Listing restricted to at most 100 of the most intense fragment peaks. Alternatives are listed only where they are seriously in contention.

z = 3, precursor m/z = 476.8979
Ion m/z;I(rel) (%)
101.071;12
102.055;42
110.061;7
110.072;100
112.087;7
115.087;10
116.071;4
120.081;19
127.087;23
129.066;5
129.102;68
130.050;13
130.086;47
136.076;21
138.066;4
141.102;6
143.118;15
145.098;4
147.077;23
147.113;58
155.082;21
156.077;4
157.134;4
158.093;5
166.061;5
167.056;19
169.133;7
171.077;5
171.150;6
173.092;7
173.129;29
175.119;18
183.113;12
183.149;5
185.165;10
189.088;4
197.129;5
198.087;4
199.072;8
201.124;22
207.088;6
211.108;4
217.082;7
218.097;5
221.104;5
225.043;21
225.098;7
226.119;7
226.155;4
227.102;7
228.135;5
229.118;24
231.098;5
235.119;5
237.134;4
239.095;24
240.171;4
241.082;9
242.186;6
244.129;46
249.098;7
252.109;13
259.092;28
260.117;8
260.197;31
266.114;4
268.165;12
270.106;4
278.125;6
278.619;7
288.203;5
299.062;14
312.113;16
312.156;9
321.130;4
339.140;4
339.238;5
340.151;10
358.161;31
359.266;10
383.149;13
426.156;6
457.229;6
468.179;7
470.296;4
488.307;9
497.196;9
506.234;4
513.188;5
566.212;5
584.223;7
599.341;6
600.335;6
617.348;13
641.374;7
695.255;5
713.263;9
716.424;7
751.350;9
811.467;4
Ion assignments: 147.113 (y1), 260.197 (y2), 359.266 (y3), 488.307 (y4), 617.348 (y5), 716.424 (y6), 383.149 (b3), 497.196 (b4), 249.098 (b4 2+), 584.223 (b5), 713.263 (b6), 129.102 (y1-H2O), 130.086 (y1-NH3), 242.186 (y2-H2O), 470.296 (y4-H2O), 599.341 (y5-H2O), 566.212 (b5-H2O), 695.255 (b6-H2O), 218.097 (a2), 321.130 (HNS-H2O internal), 339.140 (HNS internal), 340.151 (EVE-H2O internal), 358.161 (EVE internal), 426.156 (C[Propionamide]HN internal), 457.229 (VEEV internal), 513.188 (C[Propionamide]HNS internal), 102.055 (E immonium), 110.072 (H immonium)
Interpretation: AC[Propionamide]HNSEVEEVIK (fair, 70%) / none of these (speculative, 30%)
Neutral mass: 1427.672 Da

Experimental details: The enzyme used for digestion was trypsin. The data were collected using HCD fragmentation.